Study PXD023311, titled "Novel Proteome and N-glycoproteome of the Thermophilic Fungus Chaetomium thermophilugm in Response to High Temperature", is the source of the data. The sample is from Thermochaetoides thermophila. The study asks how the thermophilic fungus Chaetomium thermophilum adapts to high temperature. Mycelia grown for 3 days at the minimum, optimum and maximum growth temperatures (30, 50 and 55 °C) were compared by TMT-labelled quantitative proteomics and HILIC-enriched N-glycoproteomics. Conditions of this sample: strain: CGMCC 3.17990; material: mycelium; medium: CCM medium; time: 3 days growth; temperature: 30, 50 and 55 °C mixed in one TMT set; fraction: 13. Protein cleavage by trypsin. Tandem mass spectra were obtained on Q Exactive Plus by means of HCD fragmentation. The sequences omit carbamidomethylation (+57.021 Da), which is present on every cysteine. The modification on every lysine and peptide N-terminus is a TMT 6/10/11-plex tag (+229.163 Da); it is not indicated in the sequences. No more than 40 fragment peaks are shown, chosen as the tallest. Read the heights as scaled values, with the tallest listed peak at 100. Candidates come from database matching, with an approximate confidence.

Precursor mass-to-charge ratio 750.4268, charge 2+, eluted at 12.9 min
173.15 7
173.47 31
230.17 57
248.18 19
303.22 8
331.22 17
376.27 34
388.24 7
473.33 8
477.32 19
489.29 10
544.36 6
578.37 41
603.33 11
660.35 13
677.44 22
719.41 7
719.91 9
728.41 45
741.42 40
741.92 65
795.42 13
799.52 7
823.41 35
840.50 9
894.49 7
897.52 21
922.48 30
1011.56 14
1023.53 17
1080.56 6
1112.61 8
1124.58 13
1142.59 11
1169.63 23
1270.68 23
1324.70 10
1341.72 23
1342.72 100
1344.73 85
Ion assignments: y1 +K (376.27), y2 +T (477.32), y3 +T (578.37), y4 +V (677.44), y5 +Y (840.50), y6 +G (897.52), y7 +N (1011.56), y8 +T (1112.61), y9 +G (1169.63), b1 +T (331.22), b2 +G (388.24), b3 +T (489.29), b4 +N (603.33), b5 +G (660.35), b6 +Y (823.41), b7 +V (922.48), b8 +T (1023.53), b9 +T (1124.58), a1 (303.22), a6 (795.42), a7 (894.49), precursor-H2O++ (741.42), precursor-NH3++ (741.92), intact tag (230.17)
Peptide: TGTNGYVTTK
P(correct): 99%
Modifications: only the fixed ones
Formula: C60[13C]8H112N14[15N]2O21
Calculated monoisotopic mass: 1498.8397 Da
Intensity explained: 57%
Protein match: N-acetylmuramoyl-L-alanine amidase (CTHT_0004320, G0RZV3)
Species: Chaetomium thermophilum
Observed mass: 1498.839 Da